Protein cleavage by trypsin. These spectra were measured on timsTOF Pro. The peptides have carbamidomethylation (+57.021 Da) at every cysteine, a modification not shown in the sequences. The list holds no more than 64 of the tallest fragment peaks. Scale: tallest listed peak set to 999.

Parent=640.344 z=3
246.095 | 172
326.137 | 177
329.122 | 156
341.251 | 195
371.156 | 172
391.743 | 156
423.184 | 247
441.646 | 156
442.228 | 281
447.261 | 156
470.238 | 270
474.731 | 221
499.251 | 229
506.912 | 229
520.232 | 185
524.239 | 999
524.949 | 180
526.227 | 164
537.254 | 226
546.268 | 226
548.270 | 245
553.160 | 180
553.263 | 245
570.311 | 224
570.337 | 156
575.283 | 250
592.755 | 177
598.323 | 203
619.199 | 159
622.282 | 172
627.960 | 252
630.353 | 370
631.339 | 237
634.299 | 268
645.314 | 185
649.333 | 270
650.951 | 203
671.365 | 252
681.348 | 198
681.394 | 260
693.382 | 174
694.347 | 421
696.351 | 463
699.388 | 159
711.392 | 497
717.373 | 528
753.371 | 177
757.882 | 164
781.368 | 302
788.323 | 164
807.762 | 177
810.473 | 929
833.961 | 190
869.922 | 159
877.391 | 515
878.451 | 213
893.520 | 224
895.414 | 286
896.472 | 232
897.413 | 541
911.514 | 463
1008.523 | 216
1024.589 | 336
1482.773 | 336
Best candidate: LLKPGDSVTLNSGLTEM(ox)K
Probability correct: 90%
Modified residues: oxidation on M17
Formula: C82H143N21O29S
Bond coverage: 8 of 17
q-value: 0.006
Measured neutral mass: 1918.010 Da
Residues the ladder does not order: L1-S7, G13-L14, E16-K18
Annotation: 423.18 -> y3 | 524.24 -> y4 | 694.35 -> y6 | 781.37 -> y7 | 895.41 -> y8 | 1008.52 -> y9 | 711.39 -> b7 | 810.47 -> b8 | 911.51 -> b9 | 1024.59 -> b10 | 717.37 -> y7-64 | 877.39 -> y8-18 | 546.27 -> y10-18^2+ | 693.38 -> b7-18 | 893.52 -> b9-18 | 447.26 -> b9-18^2+ | 878.45 -> b17-17^2+